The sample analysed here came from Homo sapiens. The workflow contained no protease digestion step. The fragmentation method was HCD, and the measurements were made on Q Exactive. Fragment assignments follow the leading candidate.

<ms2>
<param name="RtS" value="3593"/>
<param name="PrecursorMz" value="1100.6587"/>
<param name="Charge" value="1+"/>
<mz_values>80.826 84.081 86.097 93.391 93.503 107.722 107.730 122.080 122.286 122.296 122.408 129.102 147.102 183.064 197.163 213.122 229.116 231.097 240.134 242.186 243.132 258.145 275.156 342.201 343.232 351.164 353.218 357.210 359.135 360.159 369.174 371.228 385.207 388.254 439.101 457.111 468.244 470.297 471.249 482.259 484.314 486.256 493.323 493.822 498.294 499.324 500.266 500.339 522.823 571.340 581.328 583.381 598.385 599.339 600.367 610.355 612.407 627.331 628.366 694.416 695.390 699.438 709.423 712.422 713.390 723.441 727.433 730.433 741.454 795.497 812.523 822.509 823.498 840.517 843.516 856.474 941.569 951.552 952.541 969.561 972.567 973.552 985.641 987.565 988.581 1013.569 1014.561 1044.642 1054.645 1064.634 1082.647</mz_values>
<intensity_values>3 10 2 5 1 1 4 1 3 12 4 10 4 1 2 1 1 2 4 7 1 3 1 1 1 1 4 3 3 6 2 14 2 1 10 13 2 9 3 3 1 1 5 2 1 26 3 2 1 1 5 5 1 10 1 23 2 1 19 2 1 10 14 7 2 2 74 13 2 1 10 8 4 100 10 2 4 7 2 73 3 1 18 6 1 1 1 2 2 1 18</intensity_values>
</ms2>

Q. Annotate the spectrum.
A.
730.433: y6
843.516: y7 +I
972.567: y8 +E
258.145: b2 +KE
371.228: b3 +I
499.324: b4 +K
628.366: b5 +E
727.433: b6 +V
840.517: b7 +I
969.561: b8 +E
243.132: y2-18
712.422: y6-18
610.355: b5-18
709.423: b6-18
822.509: b7-18
823.498: b7-17
951.552: b8-18
952.541: b8-17
343.232: a3
600.367: a5
699.438: a6
812.523: a7
941.569: a8
1082.647: precursor-18
229.116: EV internal
242.186: IK internal
342.201: EVI internal
357.210: KEV internal
470.297: IKEV internal
84.081: immonium K-17
86.097: immonium L/I

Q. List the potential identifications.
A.
- KEIKEVIEL	0.99

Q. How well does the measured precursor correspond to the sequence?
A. The calculated m/z is 1100.6562, so the error is +2.3 ppm.

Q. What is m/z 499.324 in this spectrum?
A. At m/z 499.324 the ion is b4, which denotes the first 4 residues (KEIK), charge 1+.